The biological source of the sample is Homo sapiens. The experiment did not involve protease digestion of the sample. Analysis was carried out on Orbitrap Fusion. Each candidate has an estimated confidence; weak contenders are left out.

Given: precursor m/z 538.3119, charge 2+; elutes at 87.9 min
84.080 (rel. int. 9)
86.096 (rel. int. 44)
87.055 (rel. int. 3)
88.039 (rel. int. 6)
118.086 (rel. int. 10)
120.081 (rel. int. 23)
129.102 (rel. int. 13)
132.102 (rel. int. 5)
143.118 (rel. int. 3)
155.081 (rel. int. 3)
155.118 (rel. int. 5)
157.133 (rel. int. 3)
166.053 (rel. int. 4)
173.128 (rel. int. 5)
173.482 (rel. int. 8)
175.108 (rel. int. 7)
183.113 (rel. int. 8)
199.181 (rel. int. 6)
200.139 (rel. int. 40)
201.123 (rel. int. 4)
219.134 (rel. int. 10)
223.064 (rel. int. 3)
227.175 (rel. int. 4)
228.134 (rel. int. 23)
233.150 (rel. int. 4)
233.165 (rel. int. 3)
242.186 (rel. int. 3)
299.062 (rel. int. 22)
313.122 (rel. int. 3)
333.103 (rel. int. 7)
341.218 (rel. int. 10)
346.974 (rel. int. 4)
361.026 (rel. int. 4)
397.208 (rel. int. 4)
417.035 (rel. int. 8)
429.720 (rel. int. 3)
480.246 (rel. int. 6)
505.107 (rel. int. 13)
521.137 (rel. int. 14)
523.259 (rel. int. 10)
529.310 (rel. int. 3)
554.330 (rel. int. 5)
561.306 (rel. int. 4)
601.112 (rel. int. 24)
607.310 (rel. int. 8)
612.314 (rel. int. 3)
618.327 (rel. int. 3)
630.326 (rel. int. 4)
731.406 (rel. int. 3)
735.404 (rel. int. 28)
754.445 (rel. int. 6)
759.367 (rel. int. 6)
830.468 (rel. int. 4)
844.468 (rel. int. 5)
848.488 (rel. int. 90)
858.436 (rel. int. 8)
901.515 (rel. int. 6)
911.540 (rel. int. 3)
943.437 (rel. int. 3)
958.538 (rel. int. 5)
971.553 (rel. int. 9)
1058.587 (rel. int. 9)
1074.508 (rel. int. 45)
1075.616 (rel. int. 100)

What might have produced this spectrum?
NLLKIGDFGV (near certain, 99%)

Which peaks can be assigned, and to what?
118.086 y1, 175.108 y2, 607.310 y6, 735.404 y7, 848.488 y8, 228.134 b2, 341.218 b3, 754.445 b7, 901.515 b8, 958.538 b9, 87.055 a1, 200.139 a2, 529.310 parent-H2O^2, 1075.616 parent, 199.181 internal-LL-CO, 227.175 internal-LL, 242.186 internal-LK, 84.080 Imm-K-NH3, 86.096 Imm-L/I, 88.039 Imm-D, 120.081 Imm-F

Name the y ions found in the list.
y1, y2, y6, y7 and y8.

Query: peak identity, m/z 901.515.
m/z 901.515 is labelled b8, which refers to the first 8 residues (NLLKIGDF), charge 1+.

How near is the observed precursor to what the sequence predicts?
Referenced to the computed m/z of 538.3109, the error is +1.8 ppm.